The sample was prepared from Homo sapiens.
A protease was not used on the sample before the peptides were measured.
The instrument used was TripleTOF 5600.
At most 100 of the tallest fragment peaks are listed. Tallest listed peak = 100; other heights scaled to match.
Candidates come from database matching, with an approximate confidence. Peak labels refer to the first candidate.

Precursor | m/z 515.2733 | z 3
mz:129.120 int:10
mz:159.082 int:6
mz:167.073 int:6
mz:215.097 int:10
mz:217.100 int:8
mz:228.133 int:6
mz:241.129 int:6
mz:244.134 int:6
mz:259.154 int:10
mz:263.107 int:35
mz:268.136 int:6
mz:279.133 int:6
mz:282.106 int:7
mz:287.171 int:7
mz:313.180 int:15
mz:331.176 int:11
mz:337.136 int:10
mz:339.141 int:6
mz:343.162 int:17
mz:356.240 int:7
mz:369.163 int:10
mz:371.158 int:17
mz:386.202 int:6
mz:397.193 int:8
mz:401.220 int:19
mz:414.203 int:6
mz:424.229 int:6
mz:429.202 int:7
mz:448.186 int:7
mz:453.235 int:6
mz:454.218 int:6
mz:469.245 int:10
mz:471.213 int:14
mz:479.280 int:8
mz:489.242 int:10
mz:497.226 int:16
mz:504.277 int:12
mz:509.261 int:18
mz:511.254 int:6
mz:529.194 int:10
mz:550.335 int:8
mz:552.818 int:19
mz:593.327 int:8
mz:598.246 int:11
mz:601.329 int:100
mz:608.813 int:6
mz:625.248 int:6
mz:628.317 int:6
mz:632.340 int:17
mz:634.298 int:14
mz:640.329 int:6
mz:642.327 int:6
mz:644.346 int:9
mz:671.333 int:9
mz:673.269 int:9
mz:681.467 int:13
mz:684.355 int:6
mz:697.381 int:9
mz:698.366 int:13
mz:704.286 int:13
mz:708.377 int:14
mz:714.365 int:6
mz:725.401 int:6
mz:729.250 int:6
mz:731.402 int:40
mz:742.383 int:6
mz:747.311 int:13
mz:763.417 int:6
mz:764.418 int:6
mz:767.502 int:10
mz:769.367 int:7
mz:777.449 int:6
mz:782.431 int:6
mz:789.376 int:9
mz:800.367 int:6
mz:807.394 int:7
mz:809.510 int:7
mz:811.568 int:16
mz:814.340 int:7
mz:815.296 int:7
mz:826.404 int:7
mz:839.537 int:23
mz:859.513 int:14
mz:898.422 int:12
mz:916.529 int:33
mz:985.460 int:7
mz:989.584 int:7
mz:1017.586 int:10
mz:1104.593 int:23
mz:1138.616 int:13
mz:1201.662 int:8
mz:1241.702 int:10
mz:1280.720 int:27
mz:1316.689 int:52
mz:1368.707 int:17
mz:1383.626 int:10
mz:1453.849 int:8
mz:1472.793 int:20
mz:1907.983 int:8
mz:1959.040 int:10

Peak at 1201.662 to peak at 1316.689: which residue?
A gap of 115.027 fits aspartate (D), residue mass 115.027.

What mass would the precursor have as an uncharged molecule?
Multiplying (m/z − 1.00728) by 3 gives a neutral mass of 1542.798 Da.

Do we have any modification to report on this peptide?
No modification to report.

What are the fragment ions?
504.28 y4 | 632.34 y5 | 731.40 y6 | 859.51 y7 | 916.53 y8 | 1017.59 y9 | 1104.59 y10 | 552.82 y10++ | 1201.66 y11 | 601.33 y11++ | 1316.69 y12 | 708.38 y13++ | 1472.79 y14 | 228.13 b3 | 343.16 b4 | 628.32 b7 | 244.13 y4-NH3++ | 714.37 y6-NH3 | 697.38 b14-NH3++ | 509.26 parent-H2O+++ | 287.17 internal TGK

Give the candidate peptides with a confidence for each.
AGVDPSTGKVQLTRD
Match probability: 99%

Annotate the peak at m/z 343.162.
The peak at m/z 343.162 is b4: the first 4 residues (AGVD), charge 1+.

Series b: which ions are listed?
b3, b4 and b7.

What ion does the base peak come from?
The ion at m/z 601.329 is y11++, corresponding to the last 11 residues (PSTGKVQLTRD), charge 2+.